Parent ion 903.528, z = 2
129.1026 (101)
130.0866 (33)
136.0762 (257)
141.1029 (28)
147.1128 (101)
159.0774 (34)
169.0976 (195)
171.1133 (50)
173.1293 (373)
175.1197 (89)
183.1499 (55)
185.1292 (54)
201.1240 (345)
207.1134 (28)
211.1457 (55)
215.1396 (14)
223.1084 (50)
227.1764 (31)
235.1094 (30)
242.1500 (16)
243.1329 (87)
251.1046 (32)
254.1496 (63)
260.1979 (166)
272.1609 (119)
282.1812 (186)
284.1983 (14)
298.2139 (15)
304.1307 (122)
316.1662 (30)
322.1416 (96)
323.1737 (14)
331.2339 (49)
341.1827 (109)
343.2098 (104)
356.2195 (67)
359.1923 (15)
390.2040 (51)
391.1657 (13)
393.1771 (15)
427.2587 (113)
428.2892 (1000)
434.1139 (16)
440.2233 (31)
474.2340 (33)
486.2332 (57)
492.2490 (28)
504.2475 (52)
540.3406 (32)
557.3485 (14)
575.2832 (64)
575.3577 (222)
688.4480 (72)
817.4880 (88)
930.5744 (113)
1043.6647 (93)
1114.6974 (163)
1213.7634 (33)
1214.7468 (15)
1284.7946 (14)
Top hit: SLASYAVALLELFPALK
Est. probability: 0.99
Alternatives: none close
Modified residues: none | Elemental formula: C87H140N18O23 | Calculated mass: 1805.0339 Da | Neutral mass: 1805.041 Da | Residues the ladder does not order: S1-L2
Peak identities: 428.29 -> y4 | 173.13 -> a2 | 201.12 -> b2 | 136.08 -> immonium Y | 575.36 -> y5 | 169.10 -> int(PA) | 282.18 -> int(PAL) | 260.20 -> y2 | 1114.70 -> y10 | 304.13 -> int(ASY-H2O) | 272.16 -> b3 | 930.57 -> y8 | 427.26 -> int(ALLE) | 341.18 -> b4-H2O | 147.11 -> y1 | 129.10 -> y1-H2O | 322.14 -> int(ASY) | 1043.66 -> y9 | 817.49 -> y7 | 243.13 -> int(LE) | 688.45 -> y6 | 356.22 -> int(LLE) | 575.28 -> b6-H2O | 254.15 -> b3-H2O | 185.13 -> int(LA) | 504.25 -> b5-H2O | 390.20 -> int(ELF) | 171.11 -> int(AV) | 223.11 -> int(SY-CO) | 331.23 -> y3 | 159.08 -> int(AS) | 130.09 -> y1-NH3 | 1213.76 -> y11 | 251.10 -> int(SY) | 227.18 -> int(LL) | 316.17 -> int(FPA) | 235.11 -> int(YA) | 207.11 -> int(YA-CO) | 141.10 -> int(PA-CO) | 242.15 -> int(AVA) | 393.18 -> int(ASYA) | 359.19 -> b4 | 298.21 -> int(ALL) | 215.14 -> int(LE-CO) | 284.20 -> int(VAL) | 1284.79 -> y12

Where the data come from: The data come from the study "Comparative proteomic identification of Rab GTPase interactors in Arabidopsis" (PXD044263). Material from Arabidopsis thaliana was analysed. Conditions of this sample: strain: Col-0; material: roots; treatment: naphthyl acetic acid; dose: 5 µM; time: 3 days after treatment (17 days growth); medium: 0.3x Murashige and Skoog, 1% sucrose, liquid; extract: anti-GFP co-immunoprecipitation of crosslinked microsomes. Protein digestion was performed with trypsin. MS used: Q Exactive.